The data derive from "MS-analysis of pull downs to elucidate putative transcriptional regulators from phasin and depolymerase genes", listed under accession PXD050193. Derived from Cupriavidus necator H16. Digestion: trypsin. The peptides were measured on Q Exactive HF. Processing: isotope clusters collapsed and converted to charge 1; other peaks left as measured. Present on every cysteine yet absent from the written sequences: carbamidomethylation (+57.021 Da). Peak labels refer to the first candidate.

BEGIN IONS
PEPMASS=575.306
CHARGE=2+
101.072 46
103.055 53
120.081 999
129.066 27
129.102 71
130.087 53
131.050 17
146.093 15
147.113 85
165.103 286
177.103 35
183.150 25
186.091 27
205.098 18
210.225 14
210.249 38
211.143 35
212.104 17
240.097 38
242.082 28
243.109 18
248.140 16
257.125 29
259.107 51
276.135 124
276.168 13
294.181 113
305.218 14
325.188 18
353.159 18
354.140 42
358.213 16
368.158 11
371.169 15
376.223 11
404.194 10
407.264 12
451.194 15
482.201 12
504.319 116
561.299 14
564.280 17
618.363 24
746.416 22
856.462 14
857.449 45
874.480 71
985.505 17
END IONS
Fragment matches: immonium Q at 101.072, immonium F at 120.081, y1-18 at 129.102, y1-17 at 130.087, y1 at 147.113, internal PL-28 at 183.150, internal PL at 211.143, internal NP at 212.104, internal QN at 243.109, a2 at 248.140, internal QQ at 257.125, b2-17 at 259.107, b2 at 276.135, y2 at 294.181, internal NPL at 325.188, internal PLF at 358.213, internal QQN at 371.169, b3 at 404.194, y3 at 407.264, y4 at 504.319, y5 at 618.363, y6 at 746.416, y7-17 at 857.449, y7 at 874.480
Putative IDs:
1. FQQQNPLFK 99%
PTMs: none
Chemical formula: C54H80N14O14
Share of listed intensity explained: 72%
Bond coverage: 7 of 8
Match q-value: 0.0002
Taxon: Cupriavidus necator
Measured neutral mass: 1148.597 Da
Residues the ladder does not order: F1-Q2